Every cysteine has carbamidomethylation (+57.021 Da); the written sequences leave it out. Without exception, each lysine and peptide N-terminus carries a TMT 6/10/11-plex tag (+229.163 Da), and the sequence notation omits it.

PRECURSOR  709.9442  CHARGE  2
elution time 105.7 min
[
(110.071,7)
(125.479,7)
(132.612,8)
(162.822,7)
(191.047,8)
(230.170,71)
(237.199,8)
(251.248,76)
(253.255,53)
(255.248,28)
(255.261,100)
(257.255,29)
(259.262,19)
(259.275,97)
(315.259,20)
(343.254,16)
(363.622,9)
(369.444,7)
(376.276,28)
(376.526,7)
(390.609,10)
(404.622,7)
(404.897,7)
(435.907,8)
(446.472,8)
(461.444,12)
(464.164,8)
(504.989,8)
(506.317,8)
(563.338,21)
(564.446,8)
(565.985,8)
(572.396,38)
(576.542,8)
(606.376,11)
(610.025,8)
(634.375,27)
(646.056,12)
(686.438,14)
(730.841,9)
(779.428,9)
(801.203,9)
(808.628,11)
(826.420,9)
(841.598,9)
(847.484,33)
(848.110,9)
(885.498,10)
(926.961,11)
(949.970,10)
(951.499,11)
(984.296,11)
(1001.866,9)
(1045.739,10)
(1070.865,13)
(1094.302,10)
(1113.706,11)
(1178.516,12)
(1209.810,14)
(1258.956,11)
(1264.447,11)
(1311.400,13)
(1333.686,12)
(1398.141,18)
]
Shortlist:
- LYGAVNPVK, firm, 99%
Mods: only the fixed ones
Formula: C61[13C]8H113N13[15N]2O16
Calculated monoisotopic mass: 1417.8699 Da
Precursor error: +2.8 ppm
Explained intensity: 25%
Neutral mass: 1417.874 Da
Peak labels:
  230.170 whole tag
  315.259 a1
  343.254 b1
  376.276 y1
  506.317 b2
  563.338 b3
  572.396 y3
  606.376 a4
  634.375 b4
  686.438 y4
  847.484 b6

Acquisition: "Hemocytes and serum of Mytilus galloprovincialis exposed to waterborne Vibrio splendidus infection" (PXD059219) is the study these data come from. Species of origin: Mytilus galloprovincialis. Recorded for this sample: run type: fraction series; material: hemocytes; tmt mix: 5 control and 5 Vibrio splendidus infected pools; fraction: high pH fraction 7. Cleavage enzyme: trypsin. The data come from LTQ Orbitrap Elite.